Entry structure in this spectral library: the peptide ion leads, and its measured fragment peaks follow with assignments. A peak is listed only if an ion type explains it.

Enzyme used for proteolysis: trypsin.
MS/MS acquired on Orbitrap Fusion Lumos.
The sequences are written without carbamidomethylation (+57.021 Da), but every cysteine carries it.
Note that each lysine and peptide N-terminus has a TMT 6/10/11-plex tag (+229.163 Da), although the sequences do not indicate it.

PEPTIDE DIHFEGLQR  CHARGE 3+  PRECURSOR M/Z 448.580
#1 101.071 / 3 <imm. Q>
#2 110.071 / 55 <imm. H>
#3 112.087 / 3 <imm. R-17>
#4 120.080 / 30 <imm. F>
#5 158.092 / 5 <y1-17>
#6 175.118 / 22 <y1>
#7 187.071 / 2 <internal-EG>
#8 223.154 / 3 <internal-IH-28>
#9 230.170 / 24 <intact tag>
#10 242.150 / 3 <internal-LQ>
#11 249.123 / 6 <internal-FE-28>
#12 251.150 / 3 <internal-IH>
#13 277.118 / 3 <internal-FE>
#14 286.150 / 9 <y2-17>
#15 298.174 / 10 <b3^2>
#16 303.177 / 5 <y2>
#17 334.139 / 8 <internal-FEG>
#18 345.197 / 100 <b1>
#19 399.235 / 3 <y3-17>
#20 430.286 / 40 <a2>
#21 436.229 / 4 <b5^2>
#22 443.730 / 4 <y7^2>
#23 456.255 / 4 <y4-17>
#24 458.281 / 67 <b2>
#25 464.738 / 4 <b6^2>
#26 473.283 / 35 <y4>
#27 567.344 / 10 <a3>
#28 584.314 / 7 <y5-18>
#29 595.339 / 17 <b3>
#30 602.325 / 20 <y5>
#31 749.393 / 26 <y6>
Probability correct: 0.99